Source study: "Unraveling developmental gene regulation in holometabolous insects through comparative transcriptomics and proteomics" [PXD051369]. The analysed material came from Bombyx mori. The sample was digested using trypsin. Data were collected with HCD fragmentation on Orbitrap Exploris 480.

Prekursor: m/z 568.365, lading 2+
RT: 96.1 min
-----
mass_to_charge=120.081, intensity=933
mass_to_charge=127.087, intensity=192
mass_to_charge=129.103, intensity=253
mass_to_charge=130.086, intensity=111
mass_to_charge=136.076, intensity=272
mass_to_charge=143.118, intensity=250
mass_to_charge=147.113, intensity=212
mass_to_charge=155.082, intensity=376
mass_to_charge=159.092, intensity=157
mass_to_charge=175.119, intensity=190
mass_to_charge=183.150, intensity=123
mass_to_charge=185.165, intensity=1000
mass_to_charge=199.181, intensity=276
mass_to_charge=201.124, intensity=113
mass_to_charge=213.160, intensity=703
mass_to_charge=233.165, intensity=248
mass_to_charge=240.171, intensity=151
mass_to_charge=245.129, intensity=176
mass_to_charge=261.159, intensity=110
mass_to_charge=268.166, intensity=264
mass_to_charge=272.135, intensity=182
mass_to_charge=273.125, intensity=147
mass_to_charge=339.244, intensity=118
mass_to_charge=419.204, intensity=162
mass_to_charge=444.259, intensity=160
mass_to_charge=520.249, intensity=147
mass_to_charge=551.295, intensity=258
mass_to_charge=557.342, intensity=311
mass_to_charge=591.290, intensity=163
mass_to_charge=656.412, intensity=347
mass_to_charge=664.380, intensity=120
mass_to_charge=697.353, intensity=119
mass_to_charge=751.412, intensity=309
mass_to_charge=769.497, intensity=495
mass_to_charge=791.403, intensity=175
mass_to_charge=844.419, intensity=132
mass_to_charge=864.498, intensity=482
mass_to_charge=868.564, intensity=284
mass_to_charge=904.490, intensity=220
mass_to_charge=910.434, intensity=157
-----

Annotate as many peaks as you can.
y1 175.12, y4 444.26, y5 557.34, y6 656.41, y7 769.50, y8 868.56, b2 155.08, b3 268.17, a2 127.09, a3 240.17

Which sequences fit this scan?
  GPIVLVLAPTR (high, 99%)

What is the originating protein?
RNA helicase (A0A8R2HLW7), residues 212 to 222; it is shared, with other genes numbering 4.

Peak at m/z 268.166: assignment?
That's b3 at m/z 268.166, in other words the first 3 residues (GPI), charge 1+.

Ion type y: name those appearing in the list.
y1, y4, y5, y6, y7 and y8.